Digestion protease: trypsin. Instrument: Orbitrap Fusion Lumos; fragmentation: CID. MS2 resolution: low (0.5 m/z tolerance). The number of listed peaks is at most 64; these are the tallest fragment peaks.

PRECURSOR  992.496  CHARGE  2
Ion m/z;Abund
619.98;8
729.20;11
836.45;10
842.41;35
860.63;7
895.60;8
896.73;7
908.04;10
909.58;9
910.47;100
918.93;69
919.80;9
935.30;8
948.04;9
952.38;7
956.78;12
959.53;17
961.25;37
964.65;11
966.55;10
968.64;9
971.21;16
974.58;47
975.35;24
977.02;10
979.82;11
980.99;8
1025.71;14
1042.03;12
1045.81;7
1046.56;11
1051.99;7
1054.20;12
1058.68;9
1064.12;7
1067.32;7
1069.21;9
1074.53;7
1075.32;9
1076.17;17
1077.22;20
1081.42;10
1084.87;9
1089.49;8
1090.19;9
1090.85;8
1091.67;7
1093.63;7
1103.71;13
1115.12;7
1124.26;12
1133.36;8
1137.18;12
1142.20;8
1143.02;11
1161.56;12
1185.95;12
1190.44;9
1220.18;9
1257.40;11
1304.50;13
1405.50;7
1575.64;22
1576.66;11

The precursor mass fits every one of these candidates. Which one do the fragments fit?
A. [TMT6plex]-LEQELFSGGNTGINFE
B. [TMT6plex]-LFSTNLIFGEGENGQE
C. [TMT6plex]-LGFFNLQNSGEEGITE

A. Number of matched b and y ions: 10 for A, 1 for B and 1 for C.

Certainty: near certain, 99%
What each peak is: {"b4": 729.20, "b5": 842.41, "y9": 908.04, "y11-H2O": 1124.26, "b8": 1133.36, "y11": 1142.20, "b9": 1190.44, "b10": 1304.50, "b11": 1405.50, "b13": 1575.64, "b13 13C": 1576.66}